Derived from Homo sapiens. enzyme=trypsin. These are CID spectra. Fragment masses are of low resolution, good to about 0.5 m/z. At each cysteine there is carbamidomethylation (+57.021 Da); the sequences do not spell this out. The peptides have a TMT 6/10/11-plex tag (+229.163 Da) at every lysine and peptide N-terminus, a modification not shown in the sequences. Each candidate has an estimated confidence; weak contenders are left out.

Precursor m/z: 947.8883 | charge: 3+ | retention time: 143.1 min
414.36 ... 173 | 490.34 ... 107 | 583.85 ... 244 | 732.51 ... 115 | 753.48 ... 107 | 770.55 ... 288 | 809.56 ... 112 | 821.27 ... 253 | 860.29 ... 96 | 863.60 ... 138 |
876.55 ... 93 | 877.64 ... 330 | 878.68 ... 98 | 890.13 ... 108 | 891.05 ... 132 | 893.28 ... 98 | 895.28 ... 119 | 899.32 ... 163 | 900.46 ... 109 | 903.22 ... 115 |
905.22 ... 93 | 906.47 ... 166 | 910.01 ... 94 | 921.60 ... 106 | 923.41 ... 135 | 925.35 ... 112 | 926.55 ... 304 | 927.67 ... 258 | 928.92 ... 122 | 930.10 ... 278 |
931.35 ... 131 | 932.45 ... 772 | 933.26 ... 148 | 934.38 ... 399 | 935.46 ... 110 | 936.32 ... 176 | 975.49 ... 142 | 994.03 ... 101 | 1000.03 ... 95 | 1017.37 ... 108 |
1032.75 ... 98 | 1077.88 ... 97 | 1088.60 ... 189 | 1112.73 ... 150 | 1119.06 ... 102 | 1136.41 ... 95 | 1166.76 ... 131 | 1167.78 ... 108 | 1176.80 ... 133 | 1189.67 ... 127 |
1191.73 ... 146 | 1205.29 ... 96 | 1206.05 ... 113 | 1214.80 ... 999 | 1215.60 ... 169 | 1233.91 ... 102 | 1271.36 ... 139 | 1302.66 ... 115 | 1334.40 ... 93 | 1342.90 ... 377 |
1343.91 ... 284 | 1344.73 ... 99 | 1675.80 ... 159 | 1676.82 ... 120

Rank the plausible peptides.
ALPGQLKPFETLLS[Formyl]QNQGGK, probability 0.90

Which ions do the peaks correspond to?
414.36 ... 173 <b2+> | 490.34 ... 107 <y3+> | 583.85 ... 244 <b7++> | 732.51 ... 115 <y5+> | 753.48 ... 107 <?> | 770.55 ... 288 <b10++> | 809.56 ... 112 <b6+> | 821.27 ... 253 <b11++> | 860.29 ... 96 <y6+> | 863.60 ... 138 <?> |
876.55 ... 93 <?> | 877.64 ... 330 <b12++> | 878.68 ... 98 <?> | 890.13 ... 108 <?> | 891.05 ... 132 <?> | 893.28 ... 98 <?> | 895.28 ... 119 <?> | 899.32 ... 163 <?> | 900.46 ... 109 <?> | 903.22 ... 115 <?> |
905.22 ... 93 <?> | 906.47 ... 166 <?> | 910.01 ... 94 <?> | 921.60 ... 106 <?> | 923.41 ... 135 <?> | 925.35 ... 112 <?> | 926.55 ... 304 <?> | 927.67 ... 258 <?> | 928.92 ... 122 <?> | 930.10 ... 278 <?> |
931.35 ... 131 <?> | 932.45 ... 772 <?> | 933.26 ... 148 <?> | 934.38 ... 399 <b13++> | 935.46 ... 110 <?> | 936.32 ... 176 <?> | 975.49 ... 142 <y7+> | 994.03 ... 101 <?> | 1000.03 ... 95 <?> | 1017.37 ... 108 <y14++> |
1032.75 ... 98 <?> | 1077.88 ... 97 <?> | 1088.60 ... 189 <y8+> | 1112.73 ... 150 <b16++> | 1119.06 ... 102 <?> | 1136.41 ... 95 <?> | 1166.76 ... 131 <b7+> | 1167.78 ... 108 <b7+ isotope> | 1176.80 ... 133 <b17++> | 1189.67 ... 127 <?> |
1191.73 ... 146 <?> | 1205.29 ... 96 <b18++> | 1206.05 ... 113 <?> | 1214.80 ... 999 <y18++> | 1215.60 ... 169 <?> | 1233.91 ... 102 <b19++> | 1271.36 ... 139 <y19++> | 1302.66 ... 115 <y10+> | 1334.40 ... 93 <?> | 1342.90 ... 377 <?> |
1343.91 ... 284 <?> | 1344.73 ... 99 <?> | 1675.80 ... 159 <y13+> | 1676.82 ... 120 <y13+ isotope>

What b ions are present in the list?
b2, b6, b7, b10, b11, b12, b13, b16, b17, b18 and b19.

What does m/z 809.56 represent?
You are looking at b6+ at m/z 809.56, which corresponds to the first 6 residues (ALPGQL), charge 1+.

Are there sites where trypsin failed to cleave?
No.

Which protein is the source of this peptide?
Glutathione S-transferase P (GSTP1, P09211), residues 122 to 141.